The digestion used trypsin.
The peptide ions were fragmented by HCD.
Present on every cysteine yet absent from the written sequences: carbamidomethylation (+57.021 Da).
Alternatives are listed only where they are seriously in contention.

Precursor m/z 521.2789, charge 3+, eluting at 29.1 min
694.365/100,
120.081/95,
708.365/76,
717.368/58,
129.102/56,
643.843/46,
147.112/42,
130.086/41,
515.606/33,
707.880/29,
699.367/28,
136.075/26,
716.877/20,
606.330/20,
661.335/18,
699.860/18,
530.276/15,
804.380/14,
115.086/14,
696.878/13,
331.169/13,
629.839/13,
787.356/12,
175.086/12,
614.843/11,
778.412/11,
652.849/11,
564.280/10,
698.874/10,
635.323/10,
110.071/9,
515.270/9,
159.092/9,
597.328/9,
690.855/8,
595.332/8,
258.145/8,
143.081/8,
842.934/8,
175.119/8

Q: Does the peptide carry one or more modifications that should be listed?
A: No, nothing to report.

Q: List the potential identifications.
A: FWRENAVRLNEK (prob. 0.99)

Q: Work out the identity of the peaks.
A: 120.081 = Imm-F; 129.102 = y1-18; 130.086 = y1-17; 147.112 = y1; 159.092 = Imm-W; 258.145 = y2-18; 515.270 = precursor-18(3+); 515.606 = precursor-17(3+); 530.276 = b8(2+); 606.330 = y10-17(2+); 614.843 = y10(2+); 635.323 = b10-17(2+); 643.843 = b10(2+); 698.874 = y11-18(2+); 699.367 = b11-18(2+); 699.860 = b11-17(2+); 707.880 = y11(2+); 708.365 = b11(2+); 787.356 = b6-17; 804.380 = b6

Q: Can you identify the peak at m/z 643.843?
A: That peak, m/z 643.843, is b10(2+): the first 10 residues (FWRENAVRLN), charge 2+.

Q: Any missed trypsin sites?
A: The missed-cleavage count is 2, with no cut after R3 and R8.